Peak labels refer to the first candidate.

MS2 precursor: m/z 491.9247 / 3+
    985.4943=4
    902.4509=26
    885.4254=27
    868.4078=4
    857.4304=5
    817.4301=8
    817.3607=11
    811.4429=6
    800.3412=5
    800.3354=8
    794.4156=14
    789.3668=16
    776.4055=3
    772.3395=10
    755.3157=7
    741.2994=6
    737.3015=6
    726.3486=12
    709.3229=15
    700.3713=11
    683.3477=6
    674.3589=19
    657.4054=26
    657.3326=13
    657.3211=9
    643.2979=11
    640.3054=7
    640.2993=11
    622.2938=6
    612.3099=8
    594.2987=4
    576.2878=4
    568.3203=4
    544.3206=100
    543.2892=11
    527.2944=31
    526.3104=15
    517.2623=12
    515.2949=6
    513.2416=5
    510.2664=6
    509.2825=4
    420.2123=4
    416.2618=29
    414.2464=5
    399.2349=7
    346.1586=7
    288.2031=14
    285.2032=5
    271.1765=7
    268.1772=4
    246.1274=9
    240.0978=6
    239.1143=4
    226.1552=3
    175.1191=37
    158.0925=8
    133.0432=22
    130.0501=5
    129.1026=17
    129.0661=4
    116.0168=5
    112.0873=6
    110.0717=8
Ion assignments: y1 at 175.1191, y2 at 288.2031, y3 at 416.2618, y4 at 544.3206, y5 at 657.4054, y6 at 817.4301, b2 at 285.2032, b3 at 414.2464, b4 at 543.2892, b5 at 657.3326, b6 at 817.3607, y1-NH3 at 158.0925, y2-NH3 at 271.1765, y3-NH3 at 399.2349, y4-H2O at 526.3104, y4-NH3 at 527.2944, b2-NH3 at 268.1772, b5-NH3 at 640.3054, b6-NH3 at 800.3354, a4 at 515.2949, a6 at 789.3668, imm R-NH3 at 112.0873, imm C(cam) at 133.0432
Top hit: RKEENC(cam)IQQIR (confidence 99%)
PTMs: carbamidomethylation on C6
Formula: C59H104N22O20S
Monoisotopic mass: 1472.7518 Da
Intensity explained: 54%
Bonds covered: 9 of 10
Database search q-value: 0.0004
Observed mass: 1472.752 Da

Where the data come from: Species in the dataset: Spodoptera frugiperda and Trichoplusia ni. Sample conditions: strain: Sf21; material: cells; extract: tryptic peptides, high pH reversed-phase prefractionated; method: MaxQuant Andromeda peak list, HCD FTMS. The protein sample was treated with trypsin for digestion. Fragment peaks have been charge-reduced to 1+ wherever their charge could be determined.